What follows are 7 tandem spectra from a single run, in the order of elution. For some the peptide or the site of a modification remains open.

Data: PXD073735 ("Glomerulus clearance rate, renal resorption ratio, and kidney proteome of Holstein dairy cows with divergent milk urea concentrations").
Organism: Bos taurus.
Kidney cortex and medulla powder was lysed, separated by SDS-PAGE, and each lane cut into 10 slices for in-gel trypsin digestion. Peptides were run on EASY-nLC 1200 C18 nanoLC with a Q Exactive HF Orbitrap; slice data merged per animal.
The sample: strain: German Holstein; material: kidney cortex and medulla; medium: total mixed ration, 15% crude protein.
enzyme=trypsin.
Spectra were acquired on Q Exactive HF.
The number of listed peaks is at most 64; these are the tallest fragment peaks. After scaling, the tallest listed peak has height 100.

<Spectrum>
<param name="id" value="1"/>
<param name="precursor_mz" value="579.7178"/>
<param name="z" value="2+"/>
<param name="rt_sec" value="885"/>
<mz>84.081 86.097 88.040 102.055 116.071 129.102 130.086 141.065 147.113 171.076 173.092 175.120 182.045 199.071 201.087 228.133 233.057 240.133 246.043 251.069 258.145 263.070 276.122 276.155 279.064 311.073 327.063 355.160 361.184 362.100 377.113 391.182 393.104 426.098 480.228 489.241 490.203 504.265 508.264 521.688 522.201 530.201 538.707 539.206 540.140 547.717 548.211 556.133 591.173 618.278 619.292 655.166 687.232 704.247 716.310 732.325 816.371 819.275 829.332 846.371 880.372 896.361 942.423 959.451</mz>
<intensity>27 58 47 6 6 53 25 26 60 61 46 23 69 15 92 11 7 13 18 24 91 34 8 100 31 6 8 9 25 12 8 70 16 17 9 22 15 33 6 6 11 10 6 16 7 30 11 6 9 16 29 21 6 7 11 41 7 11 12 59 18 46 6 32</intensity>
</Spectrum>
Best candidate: DM[Oxidation]M[Dioxidation]NDIDEK
ID confidence: 0.90
Could also be: nothing close
Molecular formula: C43H71N11O22S2
Monoisotopic mass: 1157.4217 Da
Precursor error: -0.5 ppm
Share of listed intensity explained: 52%
Bond coverage: 8 of 8
Taxon: Bos taurus
What each peak is: 84.081: Imm-K-NH3, 86.097: Imm-L/I, 88.040: a1, 102.055: Imm-E, 129.102: y1-H2O, 130.086: y1-NH3, 147.113: y1, 199.071: b2-CH4SO, 258.145: y2-H2O, 263.070: b2, 276.155: y2, 311.073: int. M[Oxidation]M[Dioxidation], 362.100: b3-CH4SO, 391.182: y3, 393.104: int. M[Dioxidation]ND, 426.098: b3, 490.203: y8-CH4SO^2, 504.265: y4, 522.201: y8^2, 540.140: b4, 547.717: precursor-CH4SO^2, 591.173: b5-CH4SO, 619.292: y5, 655.166: b5, 716.310: y6-NH3, 819.275: b7-CH4SO, 896.361: y7

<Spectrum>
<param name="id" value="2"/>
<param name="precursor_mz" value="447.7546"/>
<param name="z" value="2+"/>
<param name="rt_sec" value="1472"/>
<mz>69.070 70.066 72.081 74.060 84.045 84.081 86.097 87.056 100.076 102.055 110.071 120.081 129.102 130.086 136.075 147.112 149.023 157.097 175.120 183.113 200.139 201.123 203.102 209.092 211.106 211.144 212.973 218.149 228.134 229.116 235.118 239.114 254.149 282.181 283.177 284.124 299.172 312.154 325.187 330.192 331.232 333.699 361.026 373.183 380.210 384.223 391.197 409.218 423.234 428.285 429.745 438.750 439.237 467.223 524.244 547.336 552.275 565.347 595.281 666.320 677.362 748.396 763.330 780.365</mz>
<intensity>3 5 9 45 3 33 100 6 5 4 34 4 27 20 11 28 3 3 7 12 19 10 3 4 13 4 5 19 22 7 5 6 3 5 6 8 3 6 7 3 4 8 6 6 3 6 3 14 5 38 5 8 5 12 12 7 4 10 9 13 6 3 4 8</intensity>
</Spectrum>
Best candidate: no peptide assigned

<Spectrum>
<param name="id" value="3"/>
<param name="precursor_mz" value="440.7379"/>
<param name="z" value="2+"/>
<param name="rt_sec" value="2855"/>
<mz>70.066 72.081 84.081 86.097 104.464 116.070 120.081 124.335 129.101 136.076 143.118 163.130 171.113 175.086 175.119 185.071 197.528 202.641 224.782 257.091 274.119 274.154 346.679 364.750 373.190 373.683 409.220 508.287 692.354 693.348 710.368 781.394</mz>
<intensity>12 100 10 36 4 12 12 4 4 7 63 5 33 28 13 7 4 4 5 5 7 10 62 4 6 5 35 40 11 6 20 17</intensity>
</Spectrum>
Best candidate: VAW[Oxidation]VFSR
ID confidence: 0.90
Could also be: nothing close
Molecular formula: C42H61N11O10
Monoisotopic mass: 879.4603 Da
Precursor error: +1.1 ppm
Share of listed intensity explained: 71%
Bond coverage: 5 of 6
What each peak is: 72.081: Imm-V, 120.081: Imm-F, 143.118: a2, 171.113: b2, 175.119: y1, 274.119: int. AW[Oxidation], 346.679: y5-H2O^2, 373.190: b3, 409.220: y3, 508.287: y4, 692.354: y5-H2O, 710.368: y5, 781.394: y6

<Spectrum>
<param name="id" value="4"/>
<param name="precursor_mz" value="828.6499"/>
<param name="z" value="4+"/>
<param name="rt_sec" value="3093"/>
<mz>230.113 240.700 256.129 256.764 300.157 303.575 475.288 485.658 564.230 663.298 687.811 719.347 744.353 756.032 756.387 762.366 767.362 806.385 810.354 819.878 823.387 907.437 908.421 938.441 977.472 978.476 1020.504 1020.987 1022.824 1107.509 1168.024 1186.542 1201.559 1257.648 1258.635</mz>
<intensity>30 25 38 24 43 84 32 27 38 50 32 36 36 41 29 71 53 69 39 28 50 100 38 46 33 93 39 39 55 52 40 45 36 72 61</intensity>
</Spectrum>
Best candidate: FSEAEVVPVPVKDM[Oxidation]ETAQTQEATSEDSQLK selected as M+2
ID confidence: 0.85
Could also be: another sequence or form - 0.15
Molecular formula: C140H225N35O55S
Monoisotopic mass: 3308.5606 Da
Share of listed intensity explained: 38%
Bond coverage: 8 of 29
Taxon: Bos taurus
What each peak is: 300.157: int. AEV, 475.288: y4, 564.230: b5, 663.298: b6, 744.353: b7-H2O, 762.366: b7, 806.385: y7, 907.437: y8, 978.476: y9, 1107.509: y10, 1168.024: y21-NH3^2

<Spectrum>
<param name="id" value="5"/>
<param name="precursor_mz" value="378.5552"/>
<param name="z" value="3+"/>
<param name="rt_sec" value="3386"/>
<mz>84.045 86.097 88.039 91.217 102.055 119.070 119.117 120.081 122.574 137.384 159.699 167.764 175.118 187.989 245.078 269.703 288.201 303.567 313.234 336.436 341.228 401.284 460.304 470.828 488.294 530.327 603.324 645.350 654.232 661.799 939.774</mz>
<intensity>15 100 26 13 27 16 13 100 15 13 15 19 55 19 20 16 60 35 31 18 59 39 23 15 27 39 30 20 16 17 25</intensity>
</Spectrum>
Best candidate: RALFDEILR selected as M+1
ID confidence: 0.99
Could also be: nothing close
Molecular formula: C51H85N15O14
Monoisotopic mass: 1131.6400 Da
Share of listed intensity explained: 72%
Bond coverage: 6 of 8
Taxon: Bos taurus
What each peak is: 84.045: Imm-E-H2O, 86.097: Imm-L/I, 88.039: Imm-D, 102.055: Imm-E, 120.081: Imm-F, 175.118: y1, 245.078: int. DE, 288.201: y2, 313.234: a3, 341.228: b3, 401.284: y3, 460.304: a4, 488.294: b4, 530.327: y4, 603.324: b5, 645.350: y5

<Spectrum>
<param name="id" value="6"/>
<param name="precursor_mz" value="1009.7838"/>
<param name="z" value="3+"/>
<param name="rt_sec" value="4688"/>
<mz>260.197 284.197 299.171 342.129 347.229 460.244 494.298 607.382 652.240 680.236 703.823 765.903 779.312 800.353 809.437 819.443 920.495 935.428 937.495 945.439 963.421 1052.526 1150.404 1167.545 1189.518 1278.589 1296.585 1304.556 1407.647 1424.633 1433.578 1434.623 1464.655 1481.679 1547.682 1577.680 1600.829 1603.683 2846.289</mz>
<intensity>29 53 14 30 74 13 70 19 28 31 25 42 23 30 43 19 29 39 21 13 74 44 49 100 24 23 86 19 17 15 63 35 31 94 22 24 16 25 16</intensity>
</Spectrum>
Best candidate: ALVLDC[Trioxidation]HYPEDEIGQEDDQSDIFSIK
ID confidence: 0.85
Could also be: another sequence or form - 0.15
Molecular formula: C129H195N31O51S
Monoisotopic mass: 3026.3339 Da
Precursor error: -1.4 ppm
Share of listed intensity explained: 76%
Bond coverage: 17 of 25
Taxon: Bos taurus
What each peak is: 260.197: y2, 284.197: b3, 299.171: int. IGQ, 342.129: int. PED, 347.229: y3, 460.244: y8-H2O^2, 494.298: y4, 607.382: y5, 703.823: y12-H2O^2, 800.353: b7, 809.437: y7, 935.428: a8, 937.495: y8, 963.421: b8, 1052.526: y9, 1167.545: y10, 1189.518: b10, 1278.589: y11-H2O, 1296.585: y11, 1304.556: b11, 1407.647: y12-NH3, 1424.633: y12, 1433.578: b12, 1464.655: y13-NH3, 1481.679: y13, 1603.683: b14

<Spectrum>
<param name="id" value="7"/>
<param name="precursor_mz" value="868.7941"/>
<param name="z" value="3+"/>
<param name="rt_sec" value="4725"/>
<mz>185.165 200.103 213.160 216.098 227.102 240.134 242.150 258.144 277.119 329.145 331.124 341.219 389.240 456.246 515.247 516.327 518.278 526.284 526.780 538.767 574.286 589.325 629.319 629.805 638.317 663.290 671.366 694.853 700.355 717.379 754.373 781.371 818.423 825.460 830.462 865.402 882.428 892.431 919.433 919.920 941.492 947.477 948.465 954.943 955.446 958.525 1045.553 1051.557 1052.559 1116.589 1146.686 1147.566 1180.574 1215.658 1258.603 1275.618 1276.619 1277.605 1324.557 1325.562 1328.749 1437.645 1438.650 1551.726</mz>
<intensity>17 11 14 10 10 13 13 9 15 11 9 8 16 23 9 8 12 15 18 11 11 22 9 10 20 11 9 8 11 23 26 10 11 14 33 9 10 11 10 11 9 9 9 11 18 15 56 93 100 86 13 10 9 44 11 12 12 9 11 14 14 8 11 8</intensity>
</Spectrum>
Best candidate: QKLTAEFEEAQLVASQLQAELEK selected as M+1
ID confidence: 0.99
Could also be: nothing close
Molecular formula: C114H187N29O40
Monoisotopic mass: 2602.3490 Da
Share of listed intensity explained: 53%
Bond coverage: 14 of 22
Taxon: Bos taurus
What each peak is: 185.165: int. LV-CO, 200.103: int. AQ, 213.160: int. LV, 216.098: int. SQ, 240.134: b2-NH3, 242.150: int. QL, 258.144: y2-H2O, 277.119: int. EF, 329.145: int. EAQ, 341.219: int. QLV, 389.240: y3, 518.278: y4, 538.767: b9^2, 574.286: b10^2, 589.325: y5, 629.319: b11-H2O^2, 629.805: b11-NH3^2, 638.317: b11^2, 671.366: b6, 694.853: b12^2, 700.355: y6-NH3, 717.379: y6, 830.462: y7, 941.492: y8-NH3, 947.477: b8, 958.525: y8, 1045.553: y9, 1116.589: y10, 1147.566: b10, 1215.658: y11, 1258.603: b11-NH3, 1275.618: b11, 1276.619: b11+i, 1328.749: y12